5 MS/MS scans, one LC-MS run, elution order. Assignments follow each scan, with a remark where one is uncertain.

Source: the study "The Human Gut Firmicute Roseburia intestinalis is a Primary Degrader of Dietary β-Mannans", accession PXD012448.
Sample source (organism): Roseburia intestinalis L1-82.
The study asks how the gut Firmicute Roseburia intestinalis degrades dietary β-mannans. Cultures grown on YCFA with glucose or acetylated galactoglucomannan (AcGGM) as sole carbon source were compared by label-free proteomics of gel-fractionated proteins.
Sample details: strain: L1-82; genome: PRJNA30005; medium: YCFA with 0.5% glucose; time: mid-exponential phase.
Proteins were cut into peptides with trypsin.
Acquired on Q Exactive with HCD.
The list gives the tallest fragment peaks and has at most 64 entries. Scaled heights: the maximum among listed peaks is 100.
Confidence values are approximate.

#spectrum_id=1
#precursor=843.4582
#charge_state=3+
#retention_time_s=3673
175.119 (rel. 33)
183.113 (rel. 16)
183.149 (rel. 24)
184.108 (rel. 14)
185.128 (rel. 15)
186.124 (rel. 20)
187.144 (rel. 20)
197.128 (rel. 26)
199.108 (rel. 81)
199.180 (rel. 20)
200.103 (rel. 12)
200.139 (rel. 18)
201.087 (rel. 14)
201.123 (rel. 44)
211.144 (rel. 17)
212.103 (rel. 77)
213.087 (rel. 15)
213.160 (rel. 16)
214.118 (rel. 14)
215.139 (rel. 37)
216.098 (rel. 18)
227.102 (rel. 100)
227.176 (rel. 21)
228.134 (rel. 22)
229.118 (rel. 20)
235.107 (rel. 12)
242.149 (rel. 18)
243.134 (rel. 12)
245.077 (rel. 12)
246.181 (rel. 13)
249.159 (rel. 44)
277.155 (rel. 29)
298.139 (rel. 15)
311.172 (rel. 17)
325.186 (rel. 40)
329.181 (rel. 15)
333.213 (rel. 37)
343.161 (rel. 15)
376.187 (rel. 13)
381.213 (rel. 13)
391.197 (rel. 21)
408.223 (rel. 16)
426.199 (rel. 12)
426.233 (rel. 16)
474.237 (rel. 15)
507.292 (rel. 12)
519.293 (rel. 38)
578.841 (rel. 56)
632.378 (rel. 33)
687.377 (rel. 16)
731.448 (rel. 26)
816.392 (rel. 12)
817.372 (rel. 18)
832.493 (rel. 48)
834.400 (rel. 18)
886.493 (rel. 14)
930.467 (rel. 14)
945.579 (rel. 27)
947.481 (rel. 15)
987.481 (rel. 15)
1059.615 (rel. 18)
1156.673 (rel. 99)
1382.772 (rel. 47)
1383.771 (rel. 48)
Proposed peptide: YLNTLN[Deamidated]NIGAAPEPNLTVLWSVK (confidence 55%); YLNTLNN[Deamidated]IGAAPEPNLTVLWSVK (confidence 35%); YLN[Deamidated]TLNNIGAAPEPNLTVLWSVK (confidence 5%)
Peak annotations (top candidate):
y(2)+ +VK: 246.181
y(3)+ +S: 333.213
y(4)+ +W: 519.293
y(5)+ +L: 632.378
y(6)+ +V: 731.448
y(7)+ +T: 832.493
y(8)+ +L: 945.579
y(9)+ +N: 1059.615
y(10)+ +P: 1156.673
y(10)++: 578.841
y(12)+ +PE: 1382.772
b(2)+ +YL: 277.155
b(3)+ +N: 391.197
b(7)+: 834.400
b(8)+ +I: 947.481
b(4)-H2O+: 474.237
b(7)-H2O+: 816.392
b(7)-NH3+: 817.372
b(9)-NH3+: 987.481
a(2)+: 249.159
internal GAA: 200.103
internal IGA: 242.149
internal APE: 298.139
internal LNT-H2O: 311.172
internal PNL: 325.186
internal LNT: 329.181
internal LN[Deamidated]N: 343.161
internal PNLT: 426.233
y(12)+ isotope: 1383.771

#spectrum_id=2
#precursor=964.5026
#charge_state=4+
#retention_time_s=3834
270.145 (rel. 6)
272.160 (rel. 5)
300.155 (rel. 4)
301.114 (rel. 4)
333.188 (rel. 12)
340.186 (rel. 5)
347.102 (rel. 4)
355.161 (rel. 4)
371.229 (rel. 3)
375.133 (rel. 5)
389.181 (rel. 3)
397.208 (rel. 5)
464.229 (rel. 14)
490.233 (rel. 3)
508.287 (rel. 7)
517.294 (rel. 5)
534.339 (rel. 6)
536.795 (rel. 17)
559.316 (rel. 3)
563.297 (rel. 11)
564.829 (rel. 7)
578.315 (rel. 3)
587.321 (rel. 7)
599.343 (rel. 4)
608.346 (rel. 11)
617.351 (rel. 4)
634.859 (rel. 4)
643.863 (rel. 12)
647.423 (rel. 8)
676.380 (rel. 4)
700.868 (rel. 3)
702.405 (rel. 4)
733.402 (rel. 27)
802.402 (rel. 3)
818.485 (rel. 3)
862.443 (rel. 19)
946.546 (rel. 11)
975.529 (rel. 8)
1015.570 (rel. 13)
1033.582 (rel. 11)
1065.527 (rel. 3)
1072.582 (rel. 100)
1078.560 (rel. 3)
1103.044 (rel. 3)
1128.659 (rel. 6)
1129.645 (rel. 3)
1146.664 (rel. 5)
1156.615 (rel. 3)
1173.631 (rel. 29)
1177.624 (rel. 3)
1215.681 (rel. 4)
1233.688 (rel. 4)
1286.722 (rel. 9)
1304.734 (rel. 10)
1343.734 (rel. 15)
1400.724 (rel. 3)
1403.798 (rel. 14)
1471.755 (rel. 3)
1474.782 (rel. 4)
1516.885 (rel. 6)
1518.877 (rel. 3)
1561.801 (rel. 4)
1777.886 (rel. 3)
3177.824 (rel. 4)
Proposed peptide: IIVAHLGNGASISAVLNGEC[Carbamidomethyl]VDTSMGLTPLEGLVMGTR selected as M+2 (confidence 80%); IIVAHLGNGASISAVLN[Deamidated]GEC[Carbamidomethyl]VDTSMGLTPLEGLVMGTR selected as M+1 (confidence 20%)
Peak annotations (top candidate):
y(3)+ +GTR: 333.188
y(4)+ +M: 464.229
y(5)+ +V: 563.297
y(6)+ +L: 676.380
y(7)+ +G: 733.402
y(8)+ +E: 862.443
y(9)+ +L: 975.529
y(10)+ +P: 1072.582
y(10)++: 536.795
y(11)+ +T: 1173.631
y(11)++: 587.321
y(12)+ +L: 1286.722
y(12)++: 643.863
y(13)+ +G: 1343.734
y(14)+ +M: 1474.782
y(15)+ +S: 1561.801
y(17)+ +DT: 1777.886
b(5)+: 534.339
b(6)+ +L: 647.423
b(8)+ +GN: 818.485
b(10)+ +GA: 946.546
b(11)+ +S: 1033.582
b(11)++: 517.294
b(12)+ +I: 1146.664
b(13)+ +S: 1233.688
b(13)++: 617.351
b(14)+ +A: 1304.734
b(15)+ +V: 1403.798
b(15)++: 702.405
b(16)+ +L: 1516.885
y(11)-H2O++: 578.315
y(12)-H2O++: 634.859
b(11)-H2O+: 1015.570
b(11)-H2O++: 508.287
b(12)-H2O+: 1128.659
b(12)-NH3+: 1129.645
b(12)-H2O++: 564.829
b(13)-H2O+: 1215.681
b(13)-H2O++: 608.346
internal ASI: 272.160
internal LEG: 300.155
internal NGE: 301.114
internal PLE: 340.186
internal GEC[Carbamidomethyl]: 347.102
internal ISAV: 371.229
internal C[Carbamidomethyl]VD: 375.133
internal PLEG: 397.208

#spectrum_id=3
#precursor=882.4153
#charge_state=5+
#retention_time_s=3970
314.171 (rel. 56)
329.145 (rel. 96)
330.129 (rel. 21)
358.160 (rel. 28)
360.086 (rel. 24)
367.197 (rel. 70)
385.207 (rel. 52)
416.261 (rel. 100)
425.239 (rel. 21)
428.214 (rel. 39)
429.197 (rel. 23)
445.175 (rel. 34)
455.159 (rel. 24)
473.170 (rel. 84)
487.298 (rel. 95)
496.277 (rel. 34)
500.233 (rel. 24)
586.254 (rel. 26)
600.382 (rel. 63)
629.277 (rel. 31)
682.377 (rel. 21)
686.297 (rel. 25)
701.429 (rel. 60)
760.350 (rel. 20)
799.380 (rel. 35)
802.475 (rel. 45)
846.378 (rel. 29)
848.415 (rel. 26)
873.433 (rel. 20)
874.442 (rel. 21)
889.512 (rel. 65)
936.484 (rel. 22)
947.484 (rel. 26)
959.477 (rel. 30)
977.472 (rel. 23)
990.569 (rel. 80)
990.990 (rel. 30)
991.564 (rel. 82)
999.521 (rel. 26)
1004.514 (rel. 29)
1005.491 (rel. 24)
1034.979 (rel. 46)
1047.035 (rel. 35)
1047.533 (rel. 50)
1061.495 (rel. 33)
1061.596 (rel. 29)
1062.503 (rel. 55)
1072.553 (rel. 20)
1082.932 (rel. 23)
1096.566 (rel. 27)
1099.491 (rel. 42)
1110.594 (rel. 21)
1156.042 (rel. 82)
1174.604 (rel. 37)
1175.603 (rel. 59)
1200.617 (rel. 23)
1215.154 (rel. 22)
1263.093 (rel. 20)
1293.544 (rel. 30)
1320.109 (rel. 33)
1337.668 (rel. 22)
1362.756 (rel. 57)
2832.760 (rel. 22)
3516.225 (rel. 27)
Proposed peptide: AVEEAEGIESYDYLVVNDVLEDC[Carbamidomethyl]VEEVHQIIQNEHYR selected as M+2 (confidence 85%); something unlisted (confidence 15%)
Peak annotations:
y(6)+: 846.378
y(7)+ +I: 959.477
y(8)+ +I: 1072.553
y(9)+ +Q: 1200.617
y(10)+ +H: 1337.668
y(15)++: 977.472
y(16)++ +D: 1034.979
y(17)++ +E: 1099.491
y(18)++ +L: 1156.042
y(20)++ +DV: 1263.093
y(21)++ +N: 1320.109
b(4)+: 429.197
b(5)+ +A: 500.233
b(6)+ +E: 629.277
b(7)+ +G: 686.297
b(8)+ +I: 799.380
b(12)+: 1293.544
internal VND: 329.145
internal EEA: 330.129
internal VEE: 358.160
internal VVND: 428.214

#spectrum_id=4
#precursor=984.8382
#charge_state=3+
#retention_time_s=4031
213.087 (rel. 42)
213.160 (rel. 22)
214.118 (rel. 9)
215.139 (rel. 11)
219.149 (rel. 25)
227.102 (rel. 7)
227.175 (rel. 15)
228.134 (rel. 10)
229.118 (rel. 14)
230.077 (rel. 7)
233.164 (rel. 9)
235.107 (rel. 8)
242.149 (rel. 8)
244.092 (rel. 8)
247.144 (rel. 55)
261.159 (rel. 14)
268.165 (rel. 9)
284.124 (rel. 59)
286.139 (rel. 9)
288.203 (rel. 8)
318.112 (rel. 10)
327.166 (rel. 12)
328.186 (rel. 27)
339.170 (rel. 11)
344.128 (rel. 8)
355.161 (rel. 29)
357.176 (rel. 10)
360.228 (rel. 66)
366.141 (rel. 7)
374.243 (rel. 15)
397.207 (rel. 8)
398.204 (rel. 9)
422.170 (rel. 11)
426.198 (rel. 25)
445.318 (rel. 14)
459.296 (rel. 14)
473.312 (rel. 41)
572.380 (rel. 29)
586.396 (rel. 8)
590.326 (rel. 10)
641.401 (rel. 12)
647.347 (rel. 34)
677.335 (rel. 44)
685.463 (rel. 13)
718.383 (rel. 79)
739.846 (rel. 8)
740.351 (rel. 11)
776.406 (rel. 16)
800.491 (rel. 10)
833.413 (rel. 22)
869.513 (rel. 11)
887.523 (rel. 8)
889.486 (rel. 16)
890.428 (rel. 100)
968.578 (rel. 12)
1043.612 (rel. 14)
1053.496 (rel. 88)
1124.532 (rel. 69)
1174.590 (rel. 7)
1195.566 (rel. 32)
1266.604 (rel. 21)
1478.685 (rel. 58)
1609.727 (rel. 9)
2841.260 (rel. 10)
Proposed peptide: VFLIVLDSVGIGEMPDAAAYGDAGSNTIR selected as M+1 (confidence 99%)
Peak annotations:
y(2)+ +IR: 288.203
y(5)+ +SNT: 590.326
y(6)+ +G: 647.347
y(7)+ +A: 718.383
y(8)+ +D: 833.413
y(9)+ +G: 890.428
y(10)+ +Y: 1053.496
y(11)+ +A: 1124.532
y(12)+ +A: 1195.566
y(13)+ +A: 1266.604
y(15)+ +PD: 1478.685
y(15)++: 739.846
y(16)+ +M: 1609.727
b(2)+ +VF: 247.144
b(3)+ +L: 360.228
b(4)+ +I: 473.312
b(5)+ +V: 572.380
b(6)+ +L: 685.463
b(7)+ +D: 800.491
b(8)+ +S: 887.523
b(10)+ +VG: 1043.612
b(8)-H2O+: 869.513
b(9)-H2O+: 968.578
a(2)+: 219.149
a(4)+: 445.318
internal PD: 213.087
internal IV: 213.160
internal AAA: 214.118
internal TI: 215.139
internal LI: 227.175
internal GIG: 228.134
internal LD: 229.118
internal FL-CO: 233.164
internal AY: 235.107
internal GDA: 244.092
internal FL: 261.159
internal PDA: 284.124
internal GEM: 318.112
internal VLD: 328.186
internal MPD: 344.128
internal PDAA: 355.161
internal GIGE: 357.176
internal FLI: 374.243
internal PDAAA: 426.198
y(15)++ isotope: 740.351

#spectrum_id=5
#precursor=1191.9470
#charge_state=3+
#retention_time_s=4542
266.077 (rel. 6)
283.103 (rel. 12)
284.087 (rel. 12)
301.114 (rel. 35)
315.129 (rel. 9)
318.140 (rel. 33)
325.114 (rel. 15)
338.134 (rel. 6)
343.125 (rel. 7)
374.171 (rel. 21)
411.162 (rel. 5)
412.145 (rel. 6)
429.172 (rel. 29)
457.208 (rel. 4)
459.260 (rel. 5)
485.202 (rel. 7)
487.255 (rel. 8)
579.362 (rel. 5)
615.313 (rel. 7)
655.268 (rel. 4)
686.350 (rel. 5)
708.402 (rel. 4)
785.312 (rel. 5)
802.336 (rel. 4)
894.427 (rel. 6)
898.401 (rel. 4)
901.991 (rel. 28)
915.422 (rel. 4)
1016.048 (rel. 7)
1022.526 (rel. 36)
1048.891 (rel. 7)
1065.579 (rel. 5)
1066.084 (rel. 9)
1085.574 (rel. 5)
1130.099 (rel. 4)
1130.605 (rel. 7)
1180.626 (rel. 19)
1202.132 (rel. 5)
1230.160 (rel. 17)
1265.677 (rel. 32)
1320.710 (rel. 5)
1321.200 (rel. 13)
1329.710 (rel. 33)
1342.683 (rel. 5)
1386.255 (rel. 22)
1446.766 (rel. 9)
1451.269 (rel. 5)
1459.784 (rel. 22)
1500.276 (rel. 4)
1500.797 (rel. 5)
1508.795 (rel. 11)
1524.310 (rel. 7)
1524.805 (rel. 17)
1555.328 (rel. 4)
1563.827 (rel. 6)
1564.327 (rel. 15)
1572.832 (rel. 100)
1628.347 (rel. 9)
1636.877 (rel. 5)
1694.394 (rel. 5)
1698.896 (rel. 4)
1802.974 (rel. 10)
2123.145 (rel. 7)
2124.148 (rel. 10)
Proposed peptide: NADQPEFLQAVTEVLDSLRPVIDANEELYRK selected as M+1 (confidence 99%)
Peak annotations:
y(4)+: 579.362
y(5)+ +E: 708.402
y(8)+ +ANE: 1022.526
y(12)+: 1446.766
y(15)+ +SLR: 1802.974
y(15)++: 901.991
y(17)++ +LD: 1016.048
y(18)++ +V: 1065.579
y(19)++ +E: 1130.099
y(20)++ +T: 1180.626
y(21)++ +V: 1230.160
y(22)++ +A: 1265.677
y(23)++ +Q: 1329.710
y(24)++ +L: 1386.255
y(25)++ +F: 1459.784
y(26)++ +E: 1524.310
y(27)++ +P: 1572.832
b(3)+ +NAD: 301.114
b(4)+ +Q: 429.172
b(6)+ +PE: 655.268
b(7)+ +F: 802.336
b(8)+ +L: 915.422
y(23)-H2O++: 1320.710
y(23)-NH3++: 1321.200
y(25)-NH3++: 1451.269
y(27)-H2O++: 1563.827
y(27)-NH3++: 1564.327
y(28)-NH3++: 1628.347
b(3)-H2O+: 283.103
b(3)-NH3+: 284.087
b(4)-H2O+: 411.162
b(4)-NH3+: 412.145
b(7)-NH3+: 785.312
b(8)-NH3+: 898.401
internal ADQ: 315.129
internal PEF: 374.171
internal PEFL: 487.255
internal PEFLQ: 615.313
internal PEFLQA: 686.350
y(18)++ isotope: 1066.084
y(19)++ isotope: 1130.605
y(26)++ isotope: 1524.805